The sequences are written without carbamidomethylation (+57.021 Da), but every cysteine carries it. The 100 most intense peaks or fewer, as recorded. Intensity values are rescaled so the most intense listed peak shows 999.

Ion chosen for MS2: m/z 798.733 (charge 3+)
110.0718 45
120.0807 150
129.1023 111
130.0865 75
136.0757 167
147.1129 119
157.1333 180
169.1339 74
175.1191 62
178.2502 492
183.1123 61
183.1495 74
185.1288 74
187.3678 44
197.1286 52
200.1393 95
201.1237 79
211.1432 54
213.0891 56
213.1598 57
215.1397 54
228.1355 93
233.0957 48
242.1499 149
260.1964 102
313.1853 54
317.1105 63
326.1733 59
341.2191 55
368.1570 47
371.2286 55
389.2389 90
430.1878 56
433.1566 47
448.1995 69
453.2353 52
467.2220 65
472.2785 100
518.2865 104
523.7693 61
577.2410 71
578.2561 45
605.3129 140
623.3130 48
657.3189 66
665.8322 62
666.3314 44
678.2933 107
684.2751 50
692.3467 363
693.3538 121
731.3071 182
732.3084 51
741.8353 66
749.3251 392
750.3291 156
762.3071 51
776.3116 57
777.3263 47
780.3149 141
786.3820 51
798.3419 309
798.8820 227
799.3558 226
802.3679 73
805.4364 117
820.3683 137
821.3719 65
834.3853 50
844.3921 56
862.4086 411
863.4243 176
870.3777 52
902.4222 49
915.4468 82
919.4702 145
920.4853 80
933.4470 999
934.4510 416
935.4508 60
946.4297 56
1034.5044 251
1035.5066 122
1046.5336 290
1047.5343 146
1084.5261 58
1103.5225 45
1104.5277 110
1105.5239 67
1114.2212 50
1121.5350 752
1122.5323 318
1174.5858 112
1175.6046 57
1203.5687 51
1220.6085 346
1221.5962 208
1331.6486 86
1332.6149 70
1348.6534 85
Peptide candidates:
* FYHETAIAIQVSDNLSSEELK (99%)
Elemental formula: C106H164N26O37
Monoisotopic mass: 2393.1751 Da
Explained intensity: 69%
Bonds covered: 18 of 20
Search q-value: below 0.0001
Observed mass: 2393.177 Da
Order not fixed by the main ion series: F1-H3
Annotation:
110.0718	Imm-H
120.0807	Imm-F
129.1023	y1-H2O
130.0865	y1-NH3
136.0757	Imm-Y
147.1129	y1
157.1333	int. AI-CO
183.1123	int. LS-H2O
185.1288	int. AI
200.1393	int. QV-CO
201.1237	int. LS
228.1355	int. QV
242.1499	int. IQ
260.1964	y2
313.1853	int. AIQ
317.1105	int. SDN
341.2191	int. IQV
368.1570	int. HET
371.2286	y3-H2O
389.2389	y3
430.1878	b3-H2O
433.1566	int. SSEE
448.1995	b3
467.2220	b8 2+
518.2865	y4
523.7693	b9 2+
577.2410	b4
605.3129	y5
665.8322	y12-H2O 2+
666.3314	y12-H2O 2+ M+1
678.2933	b5
692.3467	y6
693.3538	y6 M+1
731.3071	b6-H2O
732.3084	b6-H2O M+1
749.3251	b6
750.3291	b6 M+1
786.3820	b14-H2O 2+
805.4364	y7
844.3921	b7-H2O
862.4086	b7
915.4468	b8-H2O
919.4702	y8
933.4470	b8
934.4510	b8 M+1
935.4508	b8 M+2
1034.5044	y9
1035.5066	y9 M+1
1046.5336	b9
1047.5343	b9 M+1
1103.5225	y10-H2O
1121.5350	y10
1122.5323	y10 M+1
1174.5858	b10
1203.5687	y11-NH3
1220.6085	y11
1331.6486	y12-NH3
1348.6534	y12

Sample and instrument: The sample comes from Moorella thermoacetica ATCC 39073. Experimental condition: strain: ATCC 39073. The peptides result from digestion with trypsin. Which instrument and fragmentation? Orbitrap Fusion Lumos and HCD.